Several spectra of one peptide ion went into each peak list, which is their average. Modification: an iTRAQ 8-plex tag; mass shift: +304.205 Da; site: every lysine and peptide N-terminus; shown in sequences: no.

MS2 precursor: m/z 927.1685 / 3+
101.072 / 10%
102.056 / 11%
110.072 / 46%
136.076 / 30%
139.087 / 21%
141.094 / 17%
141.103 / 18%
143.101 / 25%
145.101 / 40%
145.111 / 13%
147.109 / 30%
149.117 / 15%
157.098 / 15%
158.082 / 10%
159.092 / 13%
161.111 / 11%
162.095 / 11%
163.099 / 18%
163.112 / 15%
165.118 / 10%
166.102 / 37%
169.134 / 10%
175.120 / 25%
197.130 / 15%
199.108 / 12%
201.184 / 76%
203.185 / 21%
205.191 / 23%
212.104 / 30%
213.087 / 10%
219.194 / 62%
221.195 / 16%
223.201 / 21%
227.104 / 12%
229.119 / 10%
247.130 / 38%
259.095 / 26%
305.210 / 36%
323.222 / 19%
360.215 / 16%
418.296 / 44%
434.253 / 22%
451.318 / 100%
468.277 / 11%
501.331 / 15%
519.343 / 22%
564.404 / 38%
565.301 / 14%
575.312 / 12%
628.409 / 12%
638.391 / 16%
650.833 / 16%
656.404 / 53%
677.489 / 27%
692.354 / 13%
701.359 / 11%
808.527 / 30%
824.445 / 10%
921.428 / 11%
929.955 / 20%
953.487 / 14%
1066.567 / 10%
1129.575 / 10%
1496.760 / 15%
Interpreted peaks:
ion	m/z
y1 +K	451.318
y2 +I	564.404
y3 +L	677.489
y4 +M	808.527
b1 +I	418.296
b2 +T	519.343
b3 +H	656.404
b5 2+ +PN	434.253
b7 2+ +FN[Deamidated]	565.301
b9 2+ +GN	650.833
b10 2+ +T	701.359
b14 2+	929.955
b2-H2O	501.331
b3-H2O	638.391
b10-H2O 2+	692.354
b14-NH3 2+	921.428
a3	628.409
immonium H	110.072
tag ion	305.210
Hits: {"ITHPNFN[Deamidated]GNTLDNDIMLIK": "98%"}
Modifications: deamidation on N7
Monoisotopic mass: 2778.4836 Da
Share of listed intensity explained: 38%
Bonds covered: 12 of 18
Residues the ladder does not order: P4-N5, F6-N7, G8-N9, L11-D14

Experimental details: In terms of species, the sample is from Escherichia coli. These are HCD spectra.